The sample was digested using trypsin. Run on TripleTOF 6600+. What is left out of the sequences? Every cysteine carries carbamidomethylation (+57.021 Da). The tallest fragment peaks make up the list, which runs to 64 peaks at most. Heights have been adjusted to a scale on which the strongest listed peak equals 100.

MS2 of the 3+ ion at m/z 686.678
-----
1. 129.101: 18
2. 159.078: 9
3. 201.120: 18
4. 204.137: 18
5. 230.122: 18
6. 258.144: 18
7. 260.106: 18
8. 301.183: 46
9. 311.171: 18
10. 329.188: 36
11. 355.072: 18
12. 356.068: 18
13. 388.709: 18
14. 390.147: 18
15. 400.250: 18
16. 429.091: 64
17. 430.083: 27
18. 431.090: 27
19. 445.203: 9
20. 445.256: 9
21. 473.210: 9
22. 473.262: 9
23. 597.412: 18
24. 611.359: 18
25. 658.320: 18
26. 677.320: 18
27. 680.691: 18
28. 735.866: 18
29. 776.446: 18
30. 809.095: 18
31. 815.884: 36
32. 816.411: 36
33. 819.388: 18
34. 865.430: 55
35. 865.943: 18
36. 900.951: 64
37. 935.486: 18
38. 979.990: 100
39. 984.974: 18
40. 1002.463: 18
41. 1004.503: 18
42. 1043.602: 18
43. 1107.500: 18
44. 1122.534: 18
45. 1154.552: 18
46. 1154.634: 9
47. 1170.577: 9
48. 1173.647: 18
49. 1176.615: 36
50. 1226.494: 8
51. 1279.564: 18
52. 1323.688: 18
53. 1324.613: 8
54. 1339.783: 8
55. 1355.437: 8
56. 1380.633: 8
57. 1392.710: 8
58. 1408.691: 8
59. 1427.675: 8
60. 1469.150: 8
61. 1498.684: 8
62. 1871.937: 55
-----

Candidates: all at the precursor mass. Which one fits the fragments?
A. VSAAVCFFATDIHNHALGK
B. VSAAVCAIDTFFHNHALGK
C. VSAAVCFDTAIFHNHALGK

VSAAVCFFATDIHNHALGK, labeled A. Matching the b and y ions to the spectrum gives 13 for A, 10 for B and 11 for C.

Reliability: firm
Matched peaks:
mz,ion
129.101,y1-H2O
204.137,y2
258.144,b3
311.171,b4-H2O
329.188,b4
388.709,y7^2
445.256,y8^2
680.691,p-H2O^3
735.866,y13^2
815.884,y14^2
865.430,y15^2
900.951,y16^2
979.990,y18^2
1176.615,y11
1323.688,y12
1871.937,y17